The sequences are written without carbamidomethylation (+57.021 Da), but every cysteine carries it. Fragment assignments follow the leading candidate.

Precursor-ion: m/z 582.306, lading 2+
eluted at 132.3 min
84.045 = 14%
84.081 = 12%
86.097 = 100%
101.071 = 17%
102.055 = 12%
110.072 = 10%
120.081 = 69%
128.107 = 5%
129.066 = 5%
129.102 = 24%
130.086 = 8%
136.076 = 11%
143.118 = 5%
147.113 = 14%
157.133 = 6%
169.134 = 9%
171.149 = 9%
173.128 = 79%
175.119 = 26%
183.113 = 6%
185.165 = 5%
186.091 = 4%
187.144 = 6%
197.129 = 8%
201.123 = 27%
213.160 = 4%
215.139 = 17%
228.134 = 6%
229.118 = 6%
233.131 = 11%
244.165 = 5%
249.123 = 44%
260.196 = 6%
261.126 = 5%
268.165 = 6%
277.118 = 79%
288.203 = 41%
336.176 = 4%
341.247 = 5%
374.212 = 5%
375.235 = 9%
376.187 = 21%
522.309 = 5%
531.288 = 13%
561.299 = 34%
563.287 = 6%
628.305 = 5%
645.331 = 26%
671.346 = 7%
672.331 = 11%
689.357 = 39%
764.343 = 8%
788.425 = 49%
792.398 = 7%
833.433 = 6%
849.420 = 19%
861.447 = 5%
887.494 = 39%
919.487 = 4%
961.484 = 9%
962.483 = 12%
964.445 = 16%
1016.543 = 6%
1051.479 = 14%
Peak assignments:
175.119 y1
288.203 y2
375.235 y3
561.299 y5
689.357 y6
788.425 y7
887.494 y8
1016.543 y9
277.118 b2
376.187 b3
671.346 y6-H2O
672.331 y6-NH3
336.176 y6-H2O++
249.123 a2
228.134 int VQ
229.118 int EV
84.045 imm(E-H2O)
86.097 imm(L/I)
101.071 imm(Q)
102.055 imm(E)
120.081 imm(F)
Potential peptides:
1. FEVVQGESLR (99%)
Chemical formula: C51H82N14O17; Backbone bonds with an ion: 8 of 9; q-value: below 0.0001; Measured neutral mass: 1162.597 Da; Order not fixed by the main ion series: G6-E7
Looks chimeric with: LSDGFNGADLR/2 at m/z 582.79, with b2 201.123, y5 531.288, y6 645.331, y7 792.398, y8 849.420, y9 964.445, y10 1051.479

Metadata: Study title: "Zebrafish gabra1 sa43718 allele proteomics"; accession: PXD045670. The sample was sourced from Danio rerio. The proteins had been digested by trypsin. Which instrument? Q Exactive.